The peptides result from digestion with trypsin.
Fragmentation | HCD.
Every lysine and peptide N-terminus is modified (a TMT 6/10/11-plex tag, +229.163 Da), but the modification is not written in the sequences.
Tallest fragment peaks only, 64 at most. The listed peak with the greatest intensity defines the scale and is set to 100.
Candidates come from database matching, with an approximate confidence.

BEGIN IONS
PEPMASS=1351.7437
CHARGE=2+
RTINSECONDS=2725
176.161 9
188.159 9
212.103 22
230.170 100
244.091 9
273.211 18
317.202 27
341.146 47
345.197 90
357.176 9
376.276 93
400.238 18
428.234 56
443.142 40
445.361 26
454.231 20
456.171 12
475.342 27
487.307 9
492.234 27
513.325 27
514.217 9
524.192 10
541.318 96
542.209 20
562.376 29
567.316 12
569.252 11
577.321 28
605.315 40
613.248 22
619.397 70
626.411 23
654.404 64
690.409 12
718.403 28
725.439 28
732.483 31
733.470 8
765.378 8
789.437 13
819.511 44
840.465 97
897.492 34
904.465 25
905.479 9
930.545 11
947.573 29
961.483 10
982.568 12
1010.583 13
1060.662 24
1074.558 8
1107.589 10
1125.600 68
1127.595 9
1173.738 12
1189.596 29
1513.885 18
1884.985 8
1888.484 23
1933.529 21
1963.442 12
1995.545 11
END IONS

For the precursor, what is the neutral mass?
(m/z − 1.00728) × 2 = 2701.473 Da.

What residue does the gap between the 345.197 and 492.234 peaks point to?
gap=147.037; residue=methionine (M) with oxidation; residue mass=147.035

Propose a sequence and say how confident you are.
DM(ox)LIADGIDPNELLQSLGSVK
Posterior probability: 0.99
Not ruled out: none in contention

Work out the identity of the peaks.
  230.170 tag ion
  244.091 int ADG
  317.202 a1
  341.146 int PNE
  345.197 b1
  357.176 int NEL
  376.276 y1
  428.234 b2-CH4SO
  454.231 int PNEL
  456.171 int DPNE
  475.342 y2
  492.234 b2
  541.318 b3-CH4SO
  562.376 y3
  567.316 int PNELL
  577.321 a3
  605.315 b3
  619.397 y4
  654.404 b4-CH4SO
  690.409 a4
  718.403 b4
  725.439 b5-CH4SO
  732.483 y5
  789.437 b5
  819.511 y6
  840.465 b6-CH4SO
  897.492 b7-CH4SO
  904.465 b6
  930.545 y7-NH3
  947.573 y7
  961.483 b7
  1060.662 y8
  1074.558 b8
  1125.600 b9-CH4SO
  1173.738 y9
  1189.596 b9
  1513.885 y12

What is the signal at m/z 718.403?
The peak at m/z 718.403 is the ion b4, which here means the first 4 residues (DMLI), charge 1+.

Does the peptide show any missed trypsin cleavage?
No site was missed.